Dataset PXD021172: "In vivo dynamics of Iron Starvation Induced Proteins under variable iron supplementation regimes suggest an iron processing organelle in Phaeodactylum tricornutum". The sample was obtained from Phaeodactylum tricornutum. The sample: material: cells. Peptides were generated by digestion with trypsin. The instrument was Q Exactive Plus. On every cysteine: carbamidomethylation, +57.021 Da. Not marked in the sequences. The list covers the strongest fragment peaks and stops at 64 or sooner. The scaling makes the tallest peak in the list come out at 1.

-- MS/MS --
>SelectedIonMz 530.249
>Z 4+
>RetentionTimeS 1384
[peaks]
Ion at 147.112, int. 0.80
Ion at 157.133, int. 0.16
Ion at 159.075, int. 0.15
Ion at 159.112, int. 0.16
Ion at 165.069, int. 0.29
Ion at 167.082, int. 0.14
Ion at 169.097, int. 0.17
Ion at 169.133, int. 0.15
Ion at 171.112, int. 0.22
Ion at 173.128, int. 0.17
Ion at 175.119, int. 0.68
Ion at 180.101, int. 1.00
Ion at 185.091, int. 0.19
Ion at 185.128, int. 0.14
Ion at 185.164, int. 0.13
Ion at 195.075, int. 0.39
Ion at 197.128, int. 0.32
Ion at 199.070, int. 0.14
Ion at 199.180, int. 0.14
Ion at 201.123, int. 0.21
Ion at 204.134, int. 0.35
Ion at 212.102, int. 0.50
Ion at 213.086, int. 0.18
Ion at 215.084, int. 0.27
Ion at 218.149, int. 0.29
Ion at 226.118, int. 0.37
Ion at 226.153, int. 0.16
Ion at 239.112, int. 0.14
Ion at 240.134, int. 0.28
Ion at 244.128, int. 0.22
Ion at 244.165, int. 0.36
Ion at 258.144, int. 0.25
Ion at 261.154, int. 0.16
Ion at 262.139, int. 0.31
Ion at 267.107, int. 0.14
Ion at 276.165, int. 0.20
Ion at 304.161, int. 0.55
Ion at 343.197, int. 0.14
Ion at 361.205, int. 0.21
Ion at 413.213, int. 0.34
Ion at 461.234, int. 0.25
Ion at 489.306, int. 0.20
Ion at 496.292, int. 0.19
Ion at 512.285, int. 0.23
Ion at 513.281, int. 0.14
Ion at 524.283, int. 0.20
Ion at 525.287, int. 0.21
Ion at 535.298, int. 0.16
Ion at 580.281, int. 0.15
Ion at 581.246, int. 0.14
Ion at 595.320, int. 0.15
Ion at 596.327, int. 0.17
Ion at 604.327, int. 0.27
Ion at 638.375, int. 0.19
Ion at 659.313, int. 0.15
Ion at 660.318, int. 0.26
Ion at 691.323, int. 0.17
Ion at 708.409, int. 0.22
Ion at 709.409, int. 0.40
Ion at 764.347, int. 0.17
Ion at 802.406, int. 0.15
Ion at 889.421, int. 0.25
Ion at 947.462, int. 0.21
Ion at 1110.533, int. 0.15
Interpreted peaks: {"147.112": "y1 +K", "262.139": "y2 +D", "361.205": "y3 +V", "489.306": "y4 +K", "604.327": "y5 +D", "947.462": "y8 +DDL", "1110.533": "y9 +Y", "764.347": "y12++ +CEK", "244.128": "y2-H2O", "343.197": "y3-H2O", "197.128": "b2-CH4SO"}
Ranking:
* IM[Oxidation]QTTCEKYDDLDKVDK (confident)
Modifications: oxidation on M2
Monoisotopic mass: 2116.9657 Da
Matched intensity: 19%
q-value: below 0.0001
Taxon: Phaeodactylum tricornutum
Observed mass: 2116.967 Da
Order taken from the database: I1-T5, C6-K8, D10-L12